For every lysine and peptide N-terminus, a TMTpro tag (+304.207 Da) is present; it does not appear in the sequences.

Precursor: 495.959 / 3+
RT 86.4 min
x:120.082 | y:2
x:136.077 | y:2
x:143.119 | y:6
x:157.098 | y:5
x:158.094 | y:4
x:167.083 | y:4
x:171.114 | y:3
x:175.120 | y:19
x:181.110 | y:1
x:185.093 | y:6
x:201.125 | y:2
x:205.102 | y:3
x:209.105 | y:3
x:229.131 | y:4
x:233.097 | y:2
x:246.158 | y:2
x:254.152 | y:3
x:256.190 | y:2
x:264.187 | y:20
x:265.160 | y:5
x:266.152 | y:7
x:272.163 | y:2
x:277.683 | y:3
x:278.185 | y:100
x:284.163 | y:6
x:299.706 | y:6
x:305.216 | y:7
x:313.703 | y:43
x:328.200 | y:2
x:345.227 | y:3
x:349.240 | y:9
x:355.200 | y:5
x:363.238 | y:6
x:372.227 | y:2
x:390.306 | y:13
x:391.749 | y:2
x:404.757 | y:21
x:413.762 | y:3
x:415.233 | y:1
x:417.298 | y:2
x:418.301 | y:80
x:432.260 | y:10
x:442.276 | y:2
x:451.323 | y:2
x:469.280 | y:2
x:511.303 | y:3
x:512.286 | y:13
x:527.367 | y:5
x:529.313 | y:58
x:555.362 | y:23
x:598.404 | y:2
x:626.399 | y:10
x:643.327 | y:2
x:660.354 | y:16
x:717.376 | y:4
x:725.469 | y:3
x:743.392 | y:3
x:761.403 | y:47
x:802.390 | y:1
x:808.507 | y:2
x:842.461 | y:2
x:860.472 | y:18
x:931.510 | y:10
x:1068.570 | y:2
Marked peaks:
143.119	internal-AV-28
157.098	internal-PS-28
158.094	y1-17
167.083	internal-PS-18
171.114	internal-AV
175.120	y1
181.110	internal-HA-28
185.093	internal-PS
201.125	internal-VT
205.102	internal-TM-28
209.105	internal-HA
229.131	y2-17
233.097	internal-TM
246.158	y2
254.152	internal-AVT-18
265.160	y5(2+)
266.152	internal-PSV-18
272.163	internal-AVT
278.185	b2(2+)
284.163	internal-PSV
305.216	whole tag
313.703	b3(2+)
328.200	y3-17
345.227	y3
355.200	internal-PSVA
363.238	b4(2+)
390.306	a1
404.757	b5-18(2+)
413.762	b5(2+)
415.233	y4-17
418.301	b1
432.260	y4
511.303	y5-18
512.286	y5-17
527.367	a2
529.313	y5
555.362	b2
598.404	a3
626.399	b3
643.327	y6-17
660.354	y6
725.469	b4
743.392	y7-18
761.403	y7
808.507	b5-18
842.461	y8-18
860.472	y8
931.510	y9
1068.570	y10
Best hit: LHAVTMPSVAR
Estimated probability: 0.99
PTMs: only the fixed ones
Chemical formula: C59[13C]7H113N17[15N]2O17S
Calculated mass: 1484.8458 Da
Backbone bonds with an ion: 10 of 10
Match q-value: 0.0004
Protein match: Teneurin-2 (Tenm2, Q9WTS5)
Measured neutral mass: 1484.855 Da

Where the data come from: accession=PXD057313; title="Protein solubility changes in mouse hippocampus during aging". The sample was prepared from Mus musculus. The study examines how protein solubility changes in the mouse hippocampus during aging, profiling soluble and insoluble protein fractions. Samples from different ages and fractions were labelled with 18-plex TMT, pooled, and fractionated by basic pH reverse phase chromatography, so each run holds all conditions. Hippocampal tissue fractions run on short gels, in-gel trypsin digestion, TMT18-plex labelling, pooled, basic pH RP fractionation, nano C18 90 min gradient LC-MS/MS on Orbitrap Exploris 480, data-dependent HCD. Sample details: run type: fraction series; material: hippocampus; fraction: 7. Proteolysis was carried out with trypsin. The instrument was Orbitrap Exploris 480, and the fragmentation method was HCD.